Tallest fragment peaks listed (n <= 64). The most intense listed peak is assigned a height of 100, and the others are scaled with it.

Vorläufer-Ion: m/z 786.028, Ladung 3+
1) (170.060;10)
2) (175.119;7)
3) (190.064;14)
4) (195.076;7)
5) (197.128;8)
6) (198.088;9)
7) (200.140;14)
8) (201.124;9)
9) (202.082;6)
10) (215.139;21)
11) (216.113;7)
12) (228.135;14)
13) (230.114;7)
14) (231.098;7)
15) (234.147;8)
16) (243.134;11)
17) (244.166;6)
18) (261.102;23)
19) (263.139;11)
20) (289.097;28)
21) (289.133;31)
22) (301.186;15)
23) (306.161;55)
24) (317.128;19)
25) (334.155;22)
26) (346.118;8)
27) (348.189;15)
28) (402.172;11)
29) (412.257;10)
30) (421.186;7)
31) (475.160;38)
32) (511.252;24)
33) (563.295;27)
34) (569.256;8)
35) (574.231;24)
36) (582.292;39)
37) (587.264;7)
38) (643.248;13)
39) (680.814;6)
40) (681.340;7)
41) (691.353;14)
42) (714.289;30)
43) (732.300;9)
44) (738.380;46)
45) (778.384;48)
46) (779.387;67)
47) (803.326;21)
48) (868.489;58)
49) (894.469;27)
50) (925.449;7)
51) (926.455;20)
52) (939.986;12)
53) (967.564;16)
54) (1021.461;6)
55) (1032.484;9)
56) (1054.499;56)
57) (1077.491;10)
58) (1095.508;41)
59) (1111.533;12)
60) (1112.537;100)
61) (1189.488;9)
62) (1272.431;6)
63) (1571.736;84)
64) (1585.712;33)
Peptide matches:
#1 (cam)-C(cam)AGEVSAAASNNIC(cam)GVGVAYNSK: 70%
Ion assignments:
190.064 a1
228.135 internal GVA
230.114 internal SAA
234.147 y2
261.102 a2
289.097 b2
317.128 internal C(cam)GV
346.118 b3
348.189 y3
475.160 b4
511.252 y4
574.231 b5
582.292 y5
643.248 b6-H2O
714.289 b7-H2O
732.300 b7
738.380 y7
894.469 y9
1054.499 y10
1189.488 b12

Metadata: The biological material was derived from Mus musculus. Conditions of this sample: strain: NOD; material: pancreatic islets. enzyme=trypsin. What were the spectra measured on? timsTOF. Fragments with a clear isotope pattern were recalculated as singly charged ions.